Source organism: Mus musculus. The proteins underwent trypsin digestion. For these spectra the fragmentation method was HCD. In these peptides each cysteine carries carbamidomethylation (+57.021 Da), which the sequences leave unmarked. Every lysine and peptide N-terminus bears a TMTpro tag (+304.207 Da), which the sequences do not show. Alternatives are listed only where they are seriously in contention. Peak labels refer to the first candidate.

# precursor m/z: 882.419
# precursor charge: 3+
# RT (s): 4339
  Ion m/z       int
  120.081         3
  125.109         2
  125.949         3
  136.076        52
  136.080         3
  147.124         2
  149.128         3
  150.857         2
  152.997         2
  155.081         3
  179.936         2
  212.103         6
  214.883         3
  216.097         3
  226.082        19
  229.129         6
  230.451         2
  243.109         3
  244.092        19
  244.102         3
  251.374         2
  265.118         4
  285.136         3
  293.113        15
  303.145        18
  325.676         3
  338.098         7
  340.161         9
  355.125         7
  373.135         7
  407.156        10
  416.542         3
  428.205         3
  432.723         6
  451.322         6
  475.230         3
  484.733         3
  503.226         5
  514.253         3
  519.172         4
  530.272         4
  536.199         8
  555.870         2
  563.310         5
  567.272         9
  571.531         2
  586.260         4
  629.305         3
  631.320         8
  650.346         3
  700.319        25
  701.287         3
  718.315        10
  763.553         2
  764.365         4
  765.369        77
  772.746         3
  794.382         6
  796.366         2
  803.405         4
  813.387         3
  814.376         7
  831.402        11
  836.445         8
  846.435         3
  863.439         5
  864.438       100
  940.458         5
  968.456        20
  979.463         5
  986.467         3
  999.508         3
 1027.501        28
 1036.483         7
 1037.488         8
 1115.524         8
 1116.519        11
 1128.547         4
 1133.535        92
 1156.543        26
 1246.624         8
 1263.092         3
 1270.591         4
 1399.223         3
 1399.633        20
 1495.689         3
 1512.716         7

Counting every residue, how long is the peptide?
It has 21 residues.

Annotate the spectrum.
303.145	y2
530.272	y4
631.320	y5
794.382	y6
979.463	y8
1036.483	y9
1133.535	y10
567.272	y10++
1246.624	y11
563.310	b3
650.346	b4
765.369	b5
864.438	b6
1027.501	b7
1156.543	b8
1270.591	b9
1399.633	b10
1512.716	b11
285.136	y2-H2O
1115.524	y10-H2O
1116.519	y10-NH3
846.435	b6-H2O
1495.689	b11-NH3
836.445	a6
999.508	a7
1128.547	a8
155.081	int PG
212.103	int PGG
216.097	int TN
226.082	int EN-H2O
243.109	int GGQ
244.092	int EN
265.118	int YT
293.113	int YE
340.161	int PGGQ
355.125	int ENE-H2O
373.135	int ENE
407.156	int YEN
503.226	int PGGQY
536.199	int YENE
120.081	imm(F)
136.076	imm(Y)
1037.488	y9 iso1

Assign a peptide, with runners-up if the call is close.
SGNSDVYENEIPGGQYTNLHF
Match confidence: 0.99

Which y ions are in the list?
y2, y4, y5, y6, y8, y9, y10 and y11.

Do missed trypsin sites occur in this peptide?
No missed sites.

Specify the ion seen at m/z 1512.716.
Ion: b11. m/z: 1512.716. Corresponds to the first 11 residues (SGNSDVYENEI), charge 1+.